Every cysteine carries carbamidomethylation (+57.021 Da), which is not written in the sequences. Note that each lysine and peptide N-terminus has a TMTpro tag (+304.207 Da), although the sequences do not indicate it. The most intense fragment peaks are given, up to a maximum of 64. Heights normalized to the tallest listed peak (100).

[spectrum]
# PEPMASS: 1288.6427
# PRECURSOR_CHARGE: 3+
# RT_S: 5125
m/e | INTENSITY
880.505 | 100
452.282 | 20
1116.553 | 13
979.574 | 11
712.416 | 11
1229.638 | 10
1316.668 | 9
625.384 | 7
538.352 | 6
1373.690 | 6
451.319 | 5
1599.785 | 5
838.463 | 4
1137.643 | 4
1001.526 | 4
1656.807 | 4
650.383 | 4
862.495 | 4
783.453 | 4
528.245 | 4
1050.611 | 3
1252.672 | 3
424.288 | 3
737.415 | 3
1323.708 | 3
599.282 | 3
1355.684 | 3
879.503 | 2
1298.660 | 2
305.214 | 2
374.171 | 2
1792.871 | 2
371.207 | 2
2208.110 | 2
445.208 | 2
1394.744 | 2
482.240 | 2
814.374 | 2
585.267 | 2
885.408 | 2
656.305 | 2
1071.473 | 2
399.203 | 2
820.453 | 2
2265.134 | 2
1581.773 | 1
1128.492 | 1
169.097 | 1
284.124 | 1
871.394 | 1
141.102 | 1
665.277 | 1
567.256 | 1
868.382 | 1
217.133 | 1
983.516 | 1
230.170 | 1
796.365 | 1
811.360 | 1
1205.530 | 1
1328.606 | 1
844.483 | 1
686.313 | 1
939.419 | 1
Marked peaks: 451.319 -> y(1) +K, 538.352 -> y(2) +S, 625.384 -> y(3) +S, 712.416 -> y(4) +S, 783.453 -> y(5) +A, 880.505 -> y(6) +P, 979.574 -> y(7) +V, 1050.611 -> y(8) +A, 1137.643 -> y(9) +S, 1252.672 -> y(10) +D, 1323.708 -> y(11) +A, 1394.744 -> y(12) +A, 2208.110 -> y(20), 2265.134 -> y(21) +G, 452.282 -> b(1) +F, 650.383 -> b(3) +PT, 737.415 -> b(4) +S, 838.463 -> b(5) +T, 1001.526 -> b(6) +Y, 1116.553 -> b(7) +D, 1229.638 -> b(8) +L, 1316.668 -> b(9) +S, 1373.690 -> b(10) +G, 1599.785 -> b(12) +PE, 1656.807 -> b(13) +G, 862.495 -> y(6)-H2O, 820.453 -> b(5)-H2O, 983.516 -> b(6)-H2O, 1298.660 -> b(9)-H2O, 1355.684 -> b(10)-H2O, 1581.773 -> b(12)-H2O, 1792.871 -> b(15)-H2O, 424.288 -> a(1), 141.102 -> int PA-CO, 169.097 -> int PA, 284.124 -> int GPE, 374.171 -> int PFE, 399.203 -> int PGPF, 445.208 -> int PFEA, 528.245 -> int PGPFE, 599.282 -> int PGPFEA, 665.277 -> int PTSTYD, 305.214 -> tag ion
Match: FPTSTYDLSGPEGPGPFEASQAADSAVPASSSK
Est. probability: 99%
Chemical formula: C158[13C]14H261N37[15N]4O59 | Theoretical neutral mass: 3862.9034 Da | Error: +0.7 ppm | Share of listed intensity explained: 90% | Bonds covered: 23 of 32 | Order not shown by the fragments: P2-T3, P11-E12, P14-Q21

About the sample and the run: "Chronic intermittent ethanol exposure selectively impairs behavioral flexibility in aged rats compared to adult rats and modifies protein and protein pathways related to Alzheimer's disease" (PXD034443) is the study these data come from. Derived from Rattus norvegicus. Recorded for this sample: material: hippocampus; time: aged (70 weeks old at start); tmt mix: ethanol gavage and water gavage rats; fraction: 23. Protease: trypsin. MS/MS acquired on Q Exactive HF.